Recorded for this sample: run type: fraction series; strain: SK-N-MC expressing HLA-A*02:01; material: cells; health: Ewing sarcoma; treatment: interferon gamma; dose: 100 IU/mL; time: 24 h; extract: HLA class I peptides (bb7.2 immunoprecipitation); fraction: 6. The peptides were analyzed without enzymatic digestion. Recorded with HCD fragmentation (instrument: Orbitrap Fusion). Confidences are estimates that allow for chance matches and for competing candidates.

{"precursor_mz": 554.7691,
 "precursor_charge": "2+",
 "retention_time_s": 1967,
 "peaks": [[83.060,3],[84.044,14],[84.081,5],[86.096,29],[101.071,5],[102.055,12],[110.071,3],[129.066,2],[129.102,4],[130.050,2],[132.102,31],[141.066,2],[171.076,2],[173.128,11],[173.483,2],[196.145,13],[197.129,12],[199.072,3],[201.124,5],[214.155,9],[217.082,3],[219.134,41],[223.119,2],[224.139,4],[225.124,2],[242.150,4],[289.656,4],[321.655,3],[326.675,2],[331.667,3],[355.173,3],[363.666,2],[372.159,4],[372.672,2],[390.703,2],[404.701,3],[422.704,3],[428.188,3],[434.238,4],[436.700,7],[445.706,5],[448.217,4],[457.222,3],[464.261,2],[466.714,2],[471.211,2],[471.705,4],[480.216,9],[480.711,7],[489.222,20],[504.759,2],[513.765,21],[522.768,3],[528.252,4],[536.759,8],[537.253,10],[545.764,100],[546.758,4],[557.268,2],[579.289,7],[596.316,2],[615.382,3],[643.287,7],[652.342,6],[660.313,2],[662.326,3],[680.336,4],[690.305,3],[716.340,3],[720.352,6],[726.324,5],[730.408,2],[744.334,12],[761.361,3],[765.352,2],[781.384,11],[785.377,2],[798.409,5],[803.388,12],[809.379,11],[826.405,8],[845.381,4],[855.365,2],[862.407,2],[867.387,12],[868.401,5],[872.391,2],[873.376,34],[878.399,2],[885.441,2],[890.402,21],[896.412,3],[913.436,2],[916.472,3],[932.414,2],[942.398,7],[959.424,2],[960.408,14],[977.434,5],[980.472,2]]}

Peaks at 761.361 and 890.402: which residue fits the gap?
The gap equals 129.041 and corresponds to glutamate (E), which has a residue mass of 129.043.

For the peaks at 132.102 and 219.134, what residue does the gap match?
Subtraction gives 87.032, which matches the residue mass of serine (S) (87.032).

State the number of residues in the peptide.
9 amino acid residues.

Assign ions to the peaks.
84.044 imm E-H2O
86.096 imm L/I
101.071 a1+
102.055 imm E
132.102 y1+
199.072 internal DT-H2O
201.124 y2-H2O+
214.155 a2+
217.082 internal DT
219.134 y2+
224.139 b2-H2O+
225.124 b2-NH3+
242.150 b2+
321.655 b5-H2O++
372.159 b3-NH3+
372.672 b6-NH3++
436.700 b7-H2O++
445.706 b7++
480.216 b8-H2O++
480.711 b8-NH3++
489.222 b8++
522.768 p-CH4SO++
545.764 p-H2O++
596.316 b5-CH4SO+
643.287 b5-NH3+
660.313 b5+
720.352 y6+
744.334 b6-NH3+
761.361 b6+
803.388 y7-CH4SO+
826.405 b7-CH4SO+
862.407 a7+
867.387 y7+
872.391 b7-H2O+
873.376 b7-NH3+
890.402 b7+
913.436 b8-CH4SO+
916.472 y8-CH4SO+
959.424 b8-H2O+
960.408 b8-NH3+
977.434 b8+
980.472 y8+

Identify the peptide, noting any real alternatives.
QLM[+15.9949]RDTESL - near certain, 99%

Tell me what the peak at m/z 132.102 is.
Peak at m/z 132.102, assigned y1+: the last residue (L), charge 1+.